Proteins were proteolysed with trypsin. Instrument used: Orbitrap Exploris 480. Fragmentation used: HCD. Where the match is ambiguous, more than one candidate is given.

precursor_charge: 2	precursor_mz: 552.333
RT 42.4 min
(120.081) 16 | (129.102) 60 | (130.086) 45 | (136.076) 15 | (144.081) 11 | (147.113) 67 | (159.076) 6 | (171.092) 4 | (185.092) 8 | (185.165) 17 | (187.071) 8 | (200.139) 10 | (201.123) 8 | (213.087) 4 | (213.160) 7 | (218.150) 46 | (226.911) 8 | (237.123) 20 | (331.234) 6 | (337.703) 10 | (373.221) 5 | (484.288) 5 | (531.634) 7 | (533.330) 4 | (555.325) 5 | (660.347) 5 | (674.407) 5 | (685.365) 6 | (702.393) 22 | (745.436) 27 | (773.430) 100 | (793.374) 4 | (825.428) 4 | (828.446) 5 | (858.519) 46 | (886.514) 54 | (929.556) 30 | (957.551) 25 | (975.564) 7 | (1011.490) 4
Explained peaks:
147.113 → y1
218.150 → y2
331.234 → y3
213.160 → b2
484.288 → b4
555.325 → b5
702.393 → b6
773.430 → b7
886.514 → b8
957.551 → b9
129.102 → y1-H2O
130.086 → y1-NH3
200.139 → y2-H2O
201.123 → y2-NH3
685.365 → b6-NH3
185.165 → a2
745.436 → a7
858.519 → a8
929.556 → a9
159.076 → int(DA-CO)
187.071 → int(DA)
120.081 → imm(F)
Sequences that fit:
#1 LVRDAFALAK (confident)
Calculated mass: 1102.6499 Da
Explained intensity: 83%
Backbone bonds with an ion: 7 of 9